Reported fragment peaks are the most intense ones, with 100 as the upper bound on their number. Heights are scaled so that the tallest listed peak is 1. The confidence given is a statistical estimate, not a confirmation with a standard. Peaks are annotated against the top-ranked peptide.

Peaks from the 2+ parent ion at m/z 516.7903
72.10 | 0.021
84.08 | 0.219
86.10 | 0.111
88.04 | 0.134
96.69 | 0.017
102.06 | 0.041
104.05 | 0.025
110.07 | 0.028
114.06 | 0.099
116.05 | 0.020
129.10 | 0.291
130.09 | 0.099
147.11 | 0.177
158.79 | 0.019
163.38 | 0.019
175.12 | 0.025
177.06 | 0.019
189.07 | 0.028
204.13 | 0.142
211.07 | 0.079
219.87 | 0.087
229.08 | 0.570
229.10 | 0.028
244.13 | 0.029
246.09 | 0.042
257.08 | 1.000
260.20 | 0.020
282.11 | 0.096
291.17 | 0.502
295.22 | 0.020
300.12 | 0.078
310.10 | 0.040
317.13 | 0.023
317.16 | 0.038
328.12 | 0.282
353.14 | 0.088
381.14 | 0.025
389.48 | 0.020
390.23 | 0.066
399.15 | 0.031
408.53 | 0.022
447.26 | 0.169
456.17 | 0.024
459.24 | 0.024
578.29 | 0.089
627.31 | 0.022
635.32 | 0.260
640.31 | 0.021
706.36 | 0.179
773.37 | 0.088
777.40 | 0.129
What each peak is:
  147.11 y1 +K
  260.20 y2 +L
  114.06 b1 +(ac)-A
  229.08 b2 +D
  773.37 b7
  129.10 y1-H2O
  130.09 y1-NH3
  211.07 b2-H2O
  399.15 b4-H2O
  84.08 K-NH3 immonium
  86.10 L/I immonium
  88.04 D immonium
Proposed sequence: (ac)-ADTSSIRLK, probability 0.99
PTMs: acetylation on the N-terminus | Chemical formula: C43H77N13O16 | Monoisotopic mass: 1031.5611 Da | Precursor mass error: +4.8 ppm | Bonds covered: 4 of 8

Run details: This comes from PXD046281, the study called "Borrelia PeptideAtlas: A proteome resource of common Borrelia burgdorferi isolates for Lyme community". The material is from Borreliella burgdorferi. The sample: strain: B31-5A4; method: Q Exactive.